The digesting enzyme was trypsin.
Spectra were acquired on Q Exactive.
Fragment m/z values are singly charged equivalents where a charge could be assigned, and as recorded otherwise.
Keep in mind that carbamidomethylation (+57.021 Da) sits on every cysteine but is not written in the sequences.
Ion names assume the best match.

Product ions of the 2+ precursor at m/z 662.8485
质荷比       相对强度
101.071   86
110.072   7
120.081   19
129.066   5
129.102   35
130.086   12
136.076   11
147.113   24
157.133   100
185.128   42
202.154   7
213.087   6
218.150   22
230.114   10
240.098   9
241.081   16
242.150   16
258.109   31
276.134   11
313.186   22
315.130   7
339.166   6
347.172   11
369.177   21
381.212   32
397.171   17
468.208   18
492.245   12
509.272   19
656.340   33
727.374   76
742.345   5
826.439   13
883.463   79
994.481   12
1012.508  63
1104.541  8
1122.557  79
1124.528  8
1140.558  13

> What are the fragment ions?
imm Q at 101.071, imm F at 120.081, y1-18 at 129.102, y1-17 at 130.086, imm Y at 136.076, y1 at 147.113, a2 at 157.133, b2 at 185.128, y2 at 218.150, internal QE-28 at 230.114, internal QE-18 at 240.098, internal LQ at 242.150, internal QE at 258.109, internal FQ at 276.134, b3 at 313.186, internal QEG at 315.130, internal AFQ at 347.172, y3 at 381.212, y4-17 at 492.245, y4 at 509.272, y5 at 656.340, y6 at 727.374, y7 at 826.439, y8 at 883.463, y9 at 1012.508, y10-18 at 1122.557, y10 at 1140.558

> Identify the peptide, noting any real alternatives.
ALQEGVAFQYAK
ID confidence: confident, 99%
Lower-ranked matches: none

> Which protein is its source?
Vitellogenin 6 precursor (vtg6, A0A8M1NG90), residues 781 to 792 (other genes whose proteins hold it: 3).

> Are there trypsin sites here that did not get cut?
Zero.

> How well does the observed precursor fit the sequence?
A theoretical m/z of 662.8484 puts the error at +0.1 ppm.

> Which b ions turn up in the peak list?
b2 and b3.